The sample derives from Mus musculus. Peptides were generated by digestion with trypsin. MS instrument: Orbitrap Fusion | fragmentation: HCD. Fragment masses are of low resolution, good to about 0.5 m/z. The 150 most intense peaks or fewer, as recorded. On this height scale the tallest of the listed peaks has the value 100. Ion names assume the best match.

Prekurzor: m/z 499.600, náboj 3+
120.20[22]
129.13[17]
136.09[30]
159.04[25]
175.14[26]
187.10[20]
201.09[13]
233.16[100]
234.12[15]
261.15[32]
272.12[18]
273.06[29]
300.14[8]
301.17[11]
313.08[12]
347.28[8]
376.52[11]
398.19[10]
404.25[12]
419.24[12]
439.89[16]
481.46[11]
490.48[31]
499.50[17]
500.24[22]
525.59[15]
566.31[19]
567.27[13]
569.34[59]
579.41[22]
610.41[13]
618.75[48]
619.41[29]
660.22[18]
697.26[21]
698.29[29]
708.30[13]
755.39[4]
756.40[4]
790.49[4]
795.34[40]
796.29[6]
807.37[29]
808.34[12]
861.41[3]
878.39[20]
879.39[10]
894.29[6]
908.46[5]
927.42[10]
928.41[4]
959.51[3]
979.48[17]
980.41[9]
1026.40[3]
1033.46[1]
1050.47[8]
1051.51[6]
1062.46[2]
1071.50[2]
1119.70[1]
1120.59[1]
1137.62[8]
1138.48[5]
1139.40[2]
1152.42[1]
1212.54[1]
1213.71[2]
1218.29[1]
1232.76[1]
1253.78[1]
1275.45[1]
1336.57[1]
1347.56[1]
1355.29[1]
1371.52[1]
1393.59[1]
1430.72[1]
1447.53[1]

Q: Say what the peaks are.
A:
  175.14 y1
  233.16 a2
  261.15 b2
  272.12 y2-H2O
  273.06 y2-NH3
  301.17 b6-H2O++
  404.25 y6++
  419.24 b8++ or a4
  439.89 y7++
  481.46 y8-H2O++
  490.48 y8++
  525.59 y9++
  569.34 y10++
  618.75 y11++
  619.41 b6
  660.22 y5
  790.49 y6-NH3
  807.37 y6
  808.34 y6 isotope
  861.41 y7-NH3
  878.39 y7
  879.39 y7 isotope
  979.48 y8
  980.41 y8 isotope
  1050.47 y9
  1051.51 y9 isotope
  1137.62 y10
  1138.48 y10 isotope

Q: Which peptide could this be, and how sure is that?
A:
1. FIVSATAFQNKDR (0.99)

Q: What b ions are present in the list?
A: b2 and b6.

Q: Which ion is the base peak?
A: m/z 233.16 is labelled a2, which refers to the first 2 residues (FI), charge 1+, minus CO.

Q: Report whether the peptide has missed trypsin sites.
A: It contains 1, located after K11.

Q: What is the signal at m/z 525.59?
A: m/z 525.59 is identified as y9++, representing the last 9 residues (ATAFQNKDR), charge 2+.